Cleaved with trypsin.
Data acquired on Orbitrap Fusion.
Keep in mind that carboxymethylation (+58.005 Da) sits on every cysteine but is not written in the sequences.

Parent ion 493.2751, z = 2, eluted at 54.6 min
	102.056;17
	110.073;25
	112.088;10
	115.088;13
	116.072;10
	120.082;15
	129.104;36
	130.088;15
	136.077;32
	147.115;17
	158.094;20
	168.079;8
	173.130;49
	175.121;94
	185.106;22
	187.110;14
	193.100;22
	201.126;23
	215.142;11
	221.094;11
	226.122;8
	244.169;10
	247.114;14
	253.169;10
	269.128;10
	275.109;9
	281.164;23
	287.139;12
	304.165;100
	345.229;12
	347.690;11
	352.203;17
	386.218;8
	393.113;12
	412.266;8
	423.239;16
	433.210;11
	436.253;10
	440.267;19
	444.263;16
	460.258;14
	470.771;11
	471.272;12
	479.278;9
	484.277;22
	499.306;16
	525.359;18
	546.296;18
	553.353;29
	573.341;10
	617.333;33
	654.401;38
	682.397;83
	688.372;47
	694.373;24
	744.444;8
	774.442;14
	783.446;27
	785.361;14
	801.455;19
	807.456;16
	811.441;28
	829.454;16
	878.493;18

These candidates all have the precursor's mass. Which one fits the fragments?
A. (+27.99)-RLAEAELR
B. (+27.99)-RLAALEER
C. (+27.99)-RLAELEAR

Answer: B
Per candidate, the matched b and y ions number 6 for A, 12 for B and 6 for C.

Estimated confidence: 90%
Identified fragments:
| m/z | ion |
|---|---|
| 102.056 | immonium E |
| 112.088 | immonium R-NH3 |
| 158.094 | y1-NH3 |
| 175.121 | y1 |
| 185.106 | b1 |
| 281.164 | b2-NH3 |
| 287.139 | y2-NH3 |
| 304.165 | y2 |
| 352.203 | b3-NH3 |
| 423.239 | b4-NH3 |
| 433.210 | y3 |
| 440.267 | b4 |
| 484.277 | precursor-H2O++ |
| 525.359 | a5 |
| 546.296 | y4 |
| 553.353 | b5 |
| 617.333 | y5 |
| 654.401 | a6 |
| 682.397 | b6 |
| 688.372 | y6 |
| 783.446 | y7-H2O |
| 801.455 | y7 |
| 811.441 | b7 |